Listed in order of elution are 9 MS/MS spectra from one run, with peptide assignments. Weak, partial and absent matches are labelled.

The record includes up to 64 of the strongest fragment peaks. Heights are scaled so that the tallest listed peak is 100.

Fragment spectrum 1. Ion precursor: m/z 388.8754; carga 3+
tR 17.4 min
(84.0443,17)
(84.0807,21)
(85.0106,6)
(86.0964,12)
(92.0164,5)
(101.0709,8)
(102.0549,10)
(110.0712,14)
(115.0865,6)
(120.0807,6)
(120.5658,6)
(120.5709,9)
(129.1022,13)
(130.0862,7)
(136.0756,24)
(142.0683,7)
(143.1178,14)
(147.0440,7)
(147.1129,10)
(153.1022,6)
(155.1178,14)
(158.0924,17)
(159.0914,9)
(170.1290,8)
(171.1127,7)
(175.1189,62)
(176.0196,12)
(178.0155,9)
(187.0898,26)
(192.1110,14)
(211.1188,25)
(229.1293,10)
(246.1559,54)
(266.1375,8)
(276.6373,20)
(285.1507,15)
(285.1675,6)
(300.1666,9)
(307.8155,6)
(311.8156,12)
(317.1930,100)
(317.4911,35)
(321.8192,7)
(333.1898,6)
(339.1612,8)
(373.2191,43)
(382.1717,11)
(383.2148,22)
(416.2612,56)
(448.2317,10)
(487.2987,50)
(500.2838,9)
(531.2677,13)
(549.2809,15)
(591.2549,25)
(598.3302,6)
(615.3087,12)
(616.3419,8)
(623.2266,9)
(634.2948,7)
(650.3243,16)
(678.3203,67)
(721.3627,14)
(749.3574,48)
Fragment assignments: 84.0443 immonium E-H2O; 101.0709 a1+; 102.0549 immonium E; 136.0756 immonium Y; 143.1178 internal-AV-CO; 158.0924 y1-NH3+; 171.1127 internal-AV; 175.1189 y1+; 229.1293 y2-NH3+; 246.1559 y2+; 266.1375 b4-H2O++; 285.1675 b2+; 300.1666 y3-NH3+; 317.1930 y3+; 416.2612 y4+; 448.2317 b3+; 487.2987 y5+; 531.2677 b4-H2O+; 549.2809 b4+; 598.3302 y6-H2O+; 616.3419 y6+; 650.3243 a5+; 678.3203 b5+; 721.3627 a6+; 749.3574 b6+
Top hit: [Carbamidomethyl]-ARYTEAVAAR
Assignment confidence: moderate

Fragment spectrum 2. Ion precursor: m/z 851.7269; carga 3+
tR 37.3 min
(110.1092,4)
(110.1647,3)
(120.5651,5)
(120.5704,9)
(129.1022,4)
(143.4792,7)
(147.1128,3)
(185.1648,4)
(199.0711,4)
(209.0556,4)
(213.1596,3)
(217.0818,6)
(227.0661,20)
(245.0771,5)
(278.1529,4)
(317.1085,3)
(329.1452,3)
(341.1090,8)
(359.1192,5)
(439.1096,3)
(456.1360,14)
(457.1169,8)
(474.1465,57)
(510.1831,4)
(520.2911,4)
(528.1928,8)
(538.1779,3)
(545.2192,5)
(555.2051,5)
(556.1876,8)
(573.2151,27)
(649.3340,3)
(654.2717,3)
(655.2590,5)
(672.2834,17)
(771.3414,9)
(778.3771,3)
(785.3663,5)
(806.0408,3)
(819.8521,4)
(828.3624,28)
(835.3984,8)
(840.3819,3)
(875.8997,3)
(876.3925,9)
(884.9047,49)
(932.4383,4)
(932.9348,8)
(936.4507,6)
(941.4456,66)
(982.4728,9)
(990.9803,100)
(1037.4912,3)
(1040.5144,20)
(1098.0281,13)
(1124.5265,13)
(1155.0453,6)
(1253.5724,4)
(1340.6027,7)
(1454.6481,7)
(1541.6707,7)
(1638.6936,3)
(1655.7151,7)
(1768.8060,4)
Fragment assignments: 129.1022 y1-H2O+; 147.1128 y1+; 185.1648 internal-VI-CO; 213.1596 internal-VI; 217.0818 a2+; 227.0661 b2-H2O+; 245.0771 b2+; 278.1529 y2+; 317.1085 internal-SND; 329.1452 internal-NDV; 341.1090 b3-H2O+; 359.1192 b3+; 456.1360 b4-H2O+; 457.1169 b4-NH3+; 474.1465 b4+; 520.2911 y4+; 545.2192 a5+; 555.2051 b5-H2O+; 556.1876 b5-NH3+; 573.2151 b5+; 649.3340 y5+; 654.2717 b6-H2O+; 655.2590 b6-NH3+; 672.2834 b6+; 771.3414 y14++; 778.3771 y6+; 785.3663 b7+; 819.8521 y15-NH3++; 828.3624 y15++; 835.3984 y7+; 875.8997 y16-H2O++; 876.3925 y16-NH3++; 884.9047 y16++; 932.4383 y17-H2O++; 932.9348 y17-NH3++; 936.4507 y8+; 941.4456 y17++; 982.4728 y18-NH3++; 990.9803 y18++; 1037.4912 y9+; 1040.5144 y19++; 1098.0281 y20++; 1124.5265 y10+; 1155.0453 y21++; 1253.5724 y11+; 1340.6027 y12+; 1454.6481 y13+; 1541.6707 y14+; 1638.6936 y15-NH3+; 1655.7151 y15+; 1768.8060 y16+
Top hit: [Acetyl]-DSNDVVILNSNSESTTGEENKMK
Assignment confidence: very low

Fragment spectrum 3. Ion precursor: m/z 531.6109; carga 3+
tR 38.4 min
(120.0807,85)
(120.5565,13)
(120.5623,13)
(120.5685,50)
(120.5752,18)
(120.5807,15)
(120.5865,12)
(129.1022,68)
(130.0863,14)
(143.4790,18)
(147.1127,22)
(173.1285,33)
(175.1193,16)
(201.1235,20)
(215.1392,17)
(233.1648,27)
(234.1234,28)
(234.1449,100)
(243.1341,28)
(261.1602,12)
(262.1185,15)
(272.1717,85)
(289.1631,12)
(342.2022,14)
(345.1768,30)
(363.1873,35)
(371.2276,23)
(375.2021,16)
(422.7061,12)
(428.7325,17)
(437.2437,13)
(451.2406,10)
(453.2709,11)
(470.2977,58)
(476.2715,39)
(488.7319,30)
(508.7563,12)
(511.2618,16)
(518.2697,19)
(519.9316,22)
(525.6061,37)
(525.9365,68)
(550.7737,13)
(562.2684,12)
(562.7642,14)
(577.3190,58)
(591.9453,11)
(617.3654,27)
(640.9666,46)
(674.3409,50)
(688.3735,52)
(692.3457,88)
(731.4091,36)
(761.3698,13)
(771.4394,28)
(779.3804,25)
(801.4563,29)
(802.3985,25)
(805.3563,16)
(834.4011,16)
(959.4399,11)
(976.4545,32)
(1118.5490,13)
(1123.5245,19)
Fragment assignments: 120.0807 immonium F; 129.1022 y1-H2O+; 130.0863 y1-NH3+; 147.1127 y1+; 215.1392 internal-TL; 234.1234 internal-FN-CO; 234.1449 y2+; 243.1341 internal-LE; 262.1185 internal-FN; 289.1631 y5++; 342.2022 internal-LEV; 345.1768 y3-H2O+; 363.1873 y3+; 371.2276 b3+; 422.7061 y8-H2O++; 451.2406 b8++; 453.2709 b4-NH3+; 470.2977 b4+; 476.2715 y4+; 488.7319 y9++; 508.7563 b9++; 525.6061 precursor-H2O+++; 525.9365 precursor-NH3+++; 562.2684 y10++; 577.3190 y5+; 617.3654 b5+; 674.3409 y6-H2O+; 692.3457 y6+; 731.4091 b6+; 761.3698 y7-H2O+; 779.3804 y7+; 959.4399 y9-NH3+; 976.4545 y9+; 1123.5245 y10+
Top hit: KLEVFNT[Dehydrated]SDTLESK
Assignment confidence: moderate
Other contenders: KLEVFNTS[Dehydrated]DTLESK (very low)
Organism: Caenorhabditis elegans

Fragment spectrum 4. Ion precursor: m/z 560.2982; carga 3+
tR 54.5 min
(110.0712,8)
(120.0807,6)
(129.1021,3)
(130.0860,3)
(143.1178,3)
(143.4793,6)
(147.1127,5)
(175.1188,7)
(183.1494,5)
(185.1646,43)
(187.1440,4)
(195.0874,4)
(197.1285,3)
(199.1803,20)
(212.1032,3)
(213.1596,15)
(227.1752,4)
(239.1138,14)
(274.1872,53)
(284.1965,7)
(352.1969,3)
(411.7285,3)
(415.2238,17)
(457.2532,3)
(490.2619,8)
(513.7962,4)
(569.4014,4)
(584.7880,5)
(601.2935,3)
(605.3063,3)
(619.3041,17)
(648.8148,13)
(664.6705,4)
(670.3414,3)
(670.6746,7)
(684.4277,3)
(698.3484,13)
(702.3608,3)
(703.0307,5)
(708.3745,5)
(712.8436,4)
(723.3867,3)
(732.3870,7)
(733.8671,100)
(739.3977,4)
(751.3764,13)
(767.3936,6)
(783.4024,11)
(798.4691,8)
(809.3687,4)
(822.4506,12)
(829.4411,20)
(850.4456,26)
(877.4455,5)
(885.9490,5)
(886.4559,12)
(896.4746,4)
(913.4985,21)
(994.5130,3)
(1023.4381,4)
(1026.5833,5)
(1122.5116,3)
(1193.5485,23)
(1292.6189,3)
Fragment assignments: -
Top hit: no peptide assigned

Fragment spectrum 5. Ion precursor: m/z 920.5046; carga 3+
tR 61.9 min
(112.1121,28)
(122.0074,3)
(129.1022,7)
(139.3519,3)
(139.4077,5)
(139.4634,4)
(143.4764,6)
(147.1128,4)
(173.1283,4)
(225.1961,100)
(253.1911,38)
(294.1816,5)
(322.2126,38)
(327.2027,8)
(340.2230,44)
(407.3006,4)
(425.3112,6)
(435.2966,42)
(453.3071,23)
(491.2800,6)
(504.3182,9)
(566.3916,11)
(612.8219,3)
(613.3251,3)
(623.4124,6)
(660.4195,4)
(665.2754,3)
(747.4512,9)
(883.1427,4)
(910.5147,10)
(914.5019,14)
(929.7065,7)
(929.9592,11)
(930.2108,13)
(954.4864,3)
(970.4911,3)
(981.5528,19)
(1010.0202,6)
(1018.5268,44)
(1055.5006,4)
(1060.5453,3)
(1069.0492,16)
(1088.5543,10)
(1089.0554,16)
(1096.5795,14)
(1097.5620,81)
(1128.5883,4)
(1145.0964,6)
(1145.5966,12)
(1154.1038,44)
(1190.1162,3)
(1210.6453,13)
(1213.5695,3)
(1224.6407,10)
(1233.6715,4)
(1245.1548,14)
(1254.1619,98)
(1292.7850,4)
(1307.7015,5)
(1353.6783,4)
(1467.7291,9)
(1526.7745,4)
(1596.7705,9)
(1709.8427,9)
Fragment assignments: 112.1121 a1+; 129.1022 y1-H2O+; 147.1128 y1+; 225.1961 a2+; 253.1911 b2+; 294.1816 y2+; 322.2126 b3-H2O+; 327.2027 internal-PTK; 340.2230 b3+; 425.3112 a4+; 435.2966 b4-H2O+; 453.3071 b4+; 491.2800 y8++; 504.3182 y4+; 566.3916 b5+; 612.8219 y10++; 613.3251 y10++ M+1; 623.4124 b6+; 660.4195 y5+; 747.4512 y6+; 910.5147 y7+; 914.5019 precursor-H2O+++; 981.5528 y8+; 1010.0202 y17-NH3++; 1018.5268 y17++; 1060.5453 y18-NH3++; 1069.0492 y18++; 1088.5543 y19-H2O++; 1089.0554 y19-NH3++; 1096.5795 y9+; 1097.5620 y19++; 1128.5883 b20++; 1145.0964 y20-H2O++; 1145.5966 y20-NH3++; 1154.1038 y20++; 1210.6453 y21++; 1224.6407 y10+; 1233.6715 b22++; 1245.1548 y22-H2O++; 1254.1619 y22++; 1292.7850 b12+; 1353.6783 y11+; 1467.7291 y12+; 1596.7705 y13+; 1709.8427 y14+
Top hit: [Delta:H(2)C(2)]-IISILGTPTKLENEQDAYSRPLFK
Assignment confidence: high
Modified residues: an acetaldehyde adduct on the N-terminus
Precursor error: +0.5 ppm
Bonds covered: 19 of 23
Organism: Caenorhabditis elegans

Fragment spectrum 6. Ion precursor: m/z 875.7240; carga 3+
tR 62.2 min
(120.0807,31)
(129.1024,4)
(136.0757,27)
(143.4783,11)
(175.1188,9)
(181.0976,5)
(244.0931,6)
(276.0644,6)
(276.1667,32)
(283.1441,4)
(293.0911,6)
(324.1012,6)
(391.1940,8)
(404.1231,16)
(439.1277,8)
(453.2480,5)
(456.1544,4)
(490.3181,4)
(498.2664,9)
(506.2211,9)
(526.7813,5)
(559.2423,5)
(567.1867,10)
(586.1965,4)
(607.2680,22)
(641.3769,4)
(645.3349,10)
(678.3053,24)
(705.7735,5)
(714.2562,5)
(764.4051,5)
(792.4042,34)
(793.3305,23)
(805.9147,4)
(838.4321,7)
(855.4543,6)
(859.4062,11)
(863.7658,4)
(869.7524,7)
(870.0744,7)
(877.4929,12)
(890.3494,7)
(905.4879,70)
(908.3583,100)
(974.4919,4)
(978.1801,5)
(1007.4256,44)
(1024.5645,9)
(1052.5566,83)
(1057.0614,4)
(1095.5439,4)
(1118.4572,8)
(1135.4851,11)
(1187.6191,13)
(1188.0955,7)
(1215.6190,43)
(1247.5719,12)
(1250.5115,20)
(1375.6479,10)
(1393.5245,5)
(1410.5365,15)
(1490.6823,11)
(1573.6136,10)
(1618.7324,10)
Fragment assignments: 120.0807 immonium F; 136.0757 immonium Y; 175.1188 y1+; 244.0931 internal-DQ; 276.0644 internal-C[Carbamidomethyl]D; 276.1667 y2+; 324.1012 internal-YC[Carbamidomethyl]; 391.1940 y3+; 404.1231 internal-C[Carbamidomethyl]DQ; 439.1277 internal-YC[Carbamidomethyl]D; 453.2480 b7++; 498.2664 b4+; 506.2211 y4+; 526.7813 b8++; 559.2423 y10-H2O++; 567.1867 internal-YC[Carbamidomethyl]DQ; 586.1965 internal-FYC[Carbamidomethyl]D; 607.2680 y5+; 645.3349 b5+; 678.3053 y6+; 705.7735 y12++; 764.4051 a6+; 792.4042 b6+; 793.3305 y7+; 859.4062 b13++; 877.4929 a7+; 890.3494 y8-H2O+; 905.4879 b7+; 908.3583 y8+; 1007.4256 y9+; 1024.5645 a8+; 1052.5566 b8+; 1118.4572 y10-NH3+; 1135.4851 y10+; 1187.6191 a9+; 1215.6190 b9+; 1250.5115 y11+; 1375.6479 b10+; 1393.5245 y12-NH3+; 1410.5365 y12+; 1490.6823 b11+; 1573.6136 y13+; 1618.7324 b12+
Top hit: [Delta:H(2)C(2)]-RISDFFLFYC[Carbamidomethyl]DQVDDATDDTR
Assignment confidence: very low

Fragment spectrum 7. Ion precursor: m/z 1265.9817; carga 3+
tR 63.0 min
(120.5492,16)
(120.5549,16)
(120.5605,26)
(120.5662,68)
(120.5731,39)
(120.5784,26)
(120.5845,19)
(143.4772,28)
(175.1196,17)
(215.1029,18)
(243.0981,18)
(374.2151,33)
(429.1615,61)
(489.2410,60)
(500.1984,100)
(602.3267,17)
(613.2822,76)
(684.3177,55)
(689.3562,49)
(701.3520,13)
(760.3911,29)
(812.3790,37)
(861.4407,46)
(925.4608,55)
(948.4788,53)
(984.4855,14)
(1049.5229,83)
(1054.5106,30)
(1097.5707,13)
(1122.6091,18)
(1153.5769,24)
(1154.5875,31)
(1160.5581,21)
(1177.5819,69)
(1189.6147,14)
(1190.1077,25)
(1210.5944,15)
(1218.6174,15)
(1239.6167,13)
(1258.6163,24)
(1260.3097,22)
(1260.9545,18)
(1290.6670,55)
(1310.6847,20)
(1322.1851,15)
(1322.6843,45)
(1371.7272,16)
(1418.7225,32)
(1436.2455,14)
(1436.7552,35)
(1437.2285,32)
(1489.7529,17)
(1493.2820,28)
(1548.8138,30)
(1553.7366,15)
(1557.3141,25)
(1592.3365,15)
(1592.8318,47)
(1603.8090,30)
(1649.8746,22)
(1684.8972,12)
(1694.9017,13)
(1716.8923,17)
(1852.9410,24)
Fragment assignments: 175.1196 y1+; 215.1029 a2+; 243.0981 b2+; 374.2151 y3+; 429.1615 b4+; 489.2410 y4+; 500.1984 b5+; 602.3267 y5+; 613.2822 b6+; 684.3177 b7+; 689.3562 y6+; 701.3520 y13-NH3++; 760.3911 y7+; 812.3790 b8+; 861.4407 y8+; 925.4608 b9+; 948.4788 y9+; 1049.5229 y10+; 1054.5106 b10+; 1153.5769 b11+; 1154.5875 b11+ M+1; 1160.5581 y11-NH3+; 1177.5819 y11+; 1189.6147 b23++; 1190.1077 b23++ M+1; 1210.5944 b12+; 1260.3097 precursor-NH3+++; 1290.6670 y12+; 1322.1851 y25++; 1322.6843 y25++ M+1; 1371.7272 y26++; 1418.7225 y13+; 1436.2455 y27++; 1436.7552 y27++ M+1; 1489.7529 y14+; 1553.7366 b15+; 1592.3365 y30++; 1592.8318 y30++ M+1; 1603.8090 y15+; 1716.8923 y16+
Top hit: [Delta:H(2)C(2)]-SEADALAQLEVGEDVKGIDIINAQLQTSTASIDAQR
Assignment confidence: moderate

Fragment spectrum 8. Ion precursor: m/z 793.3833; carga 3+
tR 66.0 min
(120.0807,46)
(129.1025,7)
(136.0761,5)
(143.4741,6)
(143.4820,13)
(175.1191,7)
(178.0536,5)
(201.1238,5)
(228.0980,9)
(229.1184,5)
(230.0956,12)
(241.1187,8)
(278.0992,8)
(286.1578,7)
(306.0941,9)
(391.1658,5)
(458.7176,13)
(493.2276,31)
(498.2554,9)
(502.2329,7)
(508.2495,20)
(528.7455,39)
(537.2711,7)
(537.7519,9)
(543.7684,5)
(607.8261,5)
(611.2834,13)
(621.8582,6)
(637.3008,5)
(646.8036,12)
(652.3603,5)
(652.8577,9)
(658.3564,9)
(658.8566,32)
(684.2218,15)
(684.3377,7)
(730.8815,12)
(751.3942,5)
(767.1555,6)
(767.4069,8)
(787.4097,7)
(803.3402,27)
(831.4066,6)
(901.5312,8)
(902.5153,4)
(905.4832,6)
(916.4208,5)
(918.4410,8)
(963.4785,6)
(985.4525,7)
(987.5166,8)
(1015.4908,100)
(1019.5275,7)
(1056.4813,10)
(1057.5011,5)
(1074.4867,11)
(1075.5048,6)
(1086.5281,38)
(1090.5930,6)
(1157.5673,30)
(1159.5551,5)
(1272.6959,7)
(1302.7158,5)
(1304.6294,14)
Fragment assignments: 120.0807 immonium F; 129.1025 y1-H2O+; 201.1238 internal-LS; 278.0992 a2+; 306.0941 b2+; 391.1658 internal-SAMT; 498.2554 internal-PLSAE; 508.2495 y9++; 537.2711 y5+; 543.7684 y10++; 637.3008 internal-PSFFSA; 684.3377 y6+; 803.3402 b7+; 831.4066 y7+; 916.4208 b8+; 918.4410 y8+; 985.4525 b9-H2O+; 1015.4908 y9+; 1056.4813 b10-H2O+; 1074.4867 b10+; 1086.5281 y10+; 1157.5673 y11+; 1304.6294 y12+
Top hit: [Carbamyl]-MMPLSAEISAFAAPSFFSAMTK
Assignment confidence: low

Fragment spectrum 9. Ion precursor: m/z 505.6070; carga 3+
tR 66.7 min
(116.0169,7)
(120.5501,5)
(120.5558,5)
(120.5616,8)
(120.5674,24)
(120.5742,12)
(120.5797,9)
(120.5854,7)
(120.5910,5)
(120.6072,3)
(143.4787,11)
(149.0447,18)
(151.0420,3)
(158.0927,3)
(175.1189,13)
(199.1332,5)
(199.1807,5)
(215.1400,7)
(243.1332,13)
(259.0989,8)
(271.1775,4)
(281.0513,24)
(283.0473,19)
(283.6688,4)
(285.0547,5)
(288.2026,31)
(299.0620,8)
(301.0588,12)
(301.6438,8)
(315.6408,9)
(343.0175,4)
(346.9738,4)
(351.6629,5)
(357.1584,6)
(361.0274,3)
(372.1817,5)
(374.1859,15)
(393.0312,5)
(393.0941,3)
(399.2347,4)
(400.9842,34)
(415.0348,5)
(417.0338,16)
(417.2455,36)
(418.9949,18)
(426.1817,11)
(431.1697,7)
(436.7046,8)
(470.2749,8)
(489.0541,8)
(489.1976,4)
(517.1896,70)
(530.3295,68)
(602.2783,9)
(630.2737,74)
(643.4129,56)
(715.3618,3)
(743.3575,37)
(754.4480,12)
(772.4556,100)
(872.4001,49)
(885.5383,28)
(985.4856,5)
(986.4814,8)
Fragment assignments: -
Top hit: no confident match

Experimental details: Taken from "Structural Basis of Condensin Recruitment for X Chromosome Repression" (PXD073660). Biological source: Caenorhabditis elegans. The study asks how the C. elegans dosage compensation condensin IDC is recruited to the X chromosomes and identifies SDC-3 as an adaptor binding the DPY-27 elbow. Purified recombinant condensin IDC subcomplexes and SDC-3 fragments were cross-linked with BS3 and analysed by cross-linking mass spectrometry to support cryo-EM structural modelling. Recorded for this sample: treatment: BS3 cross-linking; dose: 0.5 mM BS3; extract: in-gel trypsin digest of cross-linked bands. Cleaved with trypsin. Instrument | Orbitrap Ascend.